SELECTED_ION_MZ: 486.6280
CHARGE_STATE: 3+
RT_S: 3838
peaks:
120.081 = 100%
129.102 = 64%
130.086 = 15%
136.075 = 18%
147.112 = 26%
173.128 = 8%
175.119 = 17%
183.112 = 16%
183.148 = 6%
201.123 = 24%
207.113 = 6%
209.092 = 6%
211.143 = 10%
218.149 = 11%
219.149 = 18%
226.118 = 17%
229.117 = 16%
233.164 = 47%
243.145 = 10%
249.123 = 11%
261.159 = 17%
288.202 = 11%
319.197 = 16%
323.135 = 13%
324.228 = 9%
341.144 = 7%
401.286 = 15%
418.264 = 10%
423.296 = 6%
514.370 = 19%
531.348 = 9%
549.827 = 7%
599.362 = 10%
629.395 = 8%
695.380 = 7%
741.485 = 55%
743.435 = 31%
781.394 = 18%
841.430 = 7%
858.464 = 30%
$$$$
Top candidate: IFVDNKPIIVTAK, probability 0.99
Modifications: none
Formula: C69H116N16O18
Calculated mass: 1456.8654 Da
Precursor mass error: -2.2 ppm
Cleavages seen: 8 of 12
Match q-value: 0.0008
Source protein: Uncharacterized protein YOL098C (YOL098C, Q12496)
Protein positions: 443-455
Organism: Saccharomyces cerevisiae
Observed mass: 1456.862 Da
Assigned peaks: 120.08 -> imm F, 129.10 -> y1-H2O, 741.49 -> y7, 233.16 -> a2, 147.11 -> y1, 201.12 -> y2-NH3, 261.16 -> b2, 319.20 -> y3, 130.09 -> y1-NH3, 218.15 -> y2, 243.15 -> b2-H2O, 599.36 -> y11++, 418.26 -> y4, 211.14 -> internal PI, 531.35 -> y5, 324.23 -> internal PII, 549.83 -> y10++, 183.15 -> internal PI-CO, 423.30 -> internal PIIV

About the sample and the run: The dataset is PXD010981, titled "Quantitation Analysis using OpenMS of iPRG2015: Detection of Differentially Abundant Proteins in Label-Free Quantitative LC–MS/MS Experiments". The analysed material came from Saccharomyces cerevisiae. Sample conditions: strain: S288c (ATCC 204508); material: tryptic digest of whole cells with spiked-in protein digests; spike-in mixture: sample 1. Enzyme: trypsin. Fragmentation by HCD; spectra measured on Q Exactive.